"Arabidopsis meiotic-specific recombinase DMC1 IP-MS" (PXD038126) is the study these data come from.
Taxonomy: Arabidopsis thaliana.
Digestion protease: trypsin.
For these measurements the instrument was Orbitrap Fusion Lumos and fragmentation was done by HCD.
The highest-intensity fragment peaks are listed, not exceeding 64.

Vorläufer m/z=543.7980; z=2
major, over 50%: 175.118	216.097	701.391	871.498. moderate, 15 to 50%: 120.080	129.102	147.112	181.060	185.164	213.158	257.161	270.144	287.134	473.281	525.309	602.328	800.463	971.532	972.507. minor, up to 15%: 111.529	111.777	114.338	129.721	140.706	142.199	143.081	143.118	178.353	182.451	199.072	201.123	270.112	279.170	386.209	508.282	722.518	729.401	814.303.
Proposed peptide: SQAVVEANLR [0.99]
Modified residues: none
Elemental formula: C45H79N15O16
Theoretical neutral mass: 1085.5829 Da
Explained intensity: 54%
Bond coverage: 6 of 9
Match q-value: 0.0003
Protein match: THO complex subunit 7B (THO7B, Q9M8T6)
Neutral mass: 1085.581 Da
Residues whose order the peaks leave open: S1-Q2, A7-L9
Explained peaks:
* 175.118 = y1
* 199.072 = b2-NH3
* 216.097 = b2
* 287.134 = b3
* 473.281 = y4
* 602.328 = y5
* 701.391 = y6
* 800.463 = y7
* 871.498 = y8